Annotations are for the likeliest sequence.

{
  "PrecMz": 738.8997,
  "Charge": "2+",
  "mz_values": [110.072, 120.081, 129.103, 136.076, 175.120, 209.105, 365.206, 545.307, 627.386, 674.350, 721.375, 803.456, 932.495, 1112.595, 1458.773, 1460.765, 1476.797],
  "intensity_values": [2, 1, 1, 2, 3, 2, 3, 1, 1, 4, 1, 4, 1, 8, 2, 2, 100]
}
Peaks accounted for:
  175.120 y1+ +R
  545.307 y4+ +LQE
  674.350 y5+ +E
  1112.595 y9+
  209.105 b2+ +AH
  365.206 b3+ +R
  803.456 b7+
  932.495 b8+ +E
  1476.797 precursor+
  110.072 H immonium
Proposed peptide: AHRPIIDELQER (90%)
Modifications: none
Calculated monoisotopic mass: 1475.7845 Da
Precursor mass error: +0.3 ppm
Explained intensity: 92%
Bonds covered: 5 of 11
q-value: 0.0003
Neutral mass: 1475.785 Da

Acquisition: Derived from Enterobacter cloacae. Protein digestion was performed with trypsin. Instrument used: Q Exactive Plus. The software merged each recognised isotope cluster into one peak at charge 1.